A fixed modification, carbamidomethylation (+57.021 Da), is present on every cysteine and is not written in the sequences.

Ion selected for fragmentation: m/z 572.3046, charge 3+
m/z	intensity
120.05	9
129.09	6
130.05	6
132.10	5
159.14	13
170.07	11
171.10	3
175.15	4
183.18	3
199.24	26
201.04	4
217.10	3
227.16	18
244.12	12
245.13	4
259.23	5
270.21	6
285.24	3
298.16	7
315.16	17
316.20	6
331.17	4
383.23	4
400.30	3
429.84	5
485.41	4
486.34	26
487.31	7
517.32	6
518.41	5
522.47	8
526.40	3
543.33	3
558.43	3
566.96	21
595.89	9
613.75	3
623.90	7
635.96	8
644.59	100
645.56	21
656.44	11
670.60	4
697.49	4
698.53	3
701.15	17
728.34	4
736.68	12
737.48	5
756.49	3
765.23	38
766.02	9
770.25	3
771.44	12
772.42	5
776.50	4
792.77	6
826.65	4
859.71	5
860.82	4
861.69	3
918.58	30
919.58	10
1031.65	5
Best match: WGALPFAAGVIDGERR
ID confidence: 99%
Mods: none | Calculated mass: 1713.8951 Da | Precursor mass error: -1.8 ppm | Matched intensity: 40% | Taxon: Toxoplasma gondii | Measured neutral mass: 1713.892 Da | Order taken from the database: A7-D12, G13-E14
Fragment ions:
644.59	y12²⁺
765.23	y15²⁺
315.16	b3
701.15	y13²⁺
159.14	W immonium
736.68	y14²⁺
244.12	b2
120.05	F immonium
595.89	y11²⁺
522.47	y10²⁺
517.32	y4
175.15	y1
331.17	y2

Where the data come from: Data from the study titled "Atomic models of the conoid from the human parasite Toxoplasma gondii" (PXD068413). This one is from Toxoplasma gondii. Peptides were generated by digestion with trypsin. Spectrometer: Orbitrap Eclipse. Fragment m/z values are accurate only to about 0.5.